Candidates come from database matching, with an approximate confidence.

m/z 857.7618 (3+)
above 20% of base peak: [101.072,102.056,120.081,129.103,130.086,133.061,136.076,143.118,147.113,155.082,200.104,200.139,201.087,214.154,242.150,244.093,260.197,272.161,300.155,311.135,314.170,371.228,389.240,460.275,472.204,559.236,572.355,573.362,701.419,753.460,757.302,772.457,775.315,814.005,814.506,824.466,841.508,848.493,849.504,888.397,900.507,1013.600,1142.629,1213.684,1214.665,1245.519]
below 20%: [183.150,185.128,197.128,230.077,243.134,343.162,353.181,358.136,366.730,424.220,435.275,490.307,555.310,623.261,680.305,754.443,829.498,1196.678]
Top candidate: (+57.02)-LEGDSTDLNDQIAELQAQIAELK - 35%; alternatively LE(+57.02)GDSTDLNDQIAELQAQIAELK - 20%; alternatively LEGD(+57.02)STDLNDQIAELQAQIAELK - 15%
Positional isomers that this scan does not fully resolve.
Observed mass: 2570.264 Da
Ion assignments for the leading candidate: Imm-Q at 101.072, Imm-E at 102.056, y1-H2O at 129.103, y1-NH3 at 130.086, a1 at 143.118, y1 at 147.113, int. IA at 185.128, int. QA at 200.104, int. AE at 201.087, int. QI-CO at 214.154, int. ND at 230.077, int. QI at 242.150, int. EL at 243.134, int. DQ at 244.093, y2 at 260.197, a2 at 272.161, b2 at 300.155, int. IAE at 314.170, int. DLN at 343.162, int. NDQ at 358.136, y3-H2O at 371.228, y3 at 389.240, y4 at 460.275, b4 at 472.204, b5 at 559.236, y5 at 573.362, y6 at 701.419, y7-H2O at 754.443, b7-H2O at 757.302, y7 at 772.457, b7 at 775.315, b8 at 888.397, y8 at 900.507, y9 at 1013.600, y11 at 1213.684, b11 at 1245.519

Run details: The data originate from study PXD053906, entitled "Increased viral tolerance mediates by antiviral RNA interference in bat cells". organism=Pteropus alecto. Conditions of this sample: strain: PaKi (bat kidney cell line); material: cell lysate immunoprecipitate; treatment: Sindbis virus (SINV-GFP) infection; dose: MOI 0.5; time: 24 h post infection; extract: J2 anti-dsRNA antibody pull-down. Digest: trypsin. Acquired on Q Exactive HF with HCD.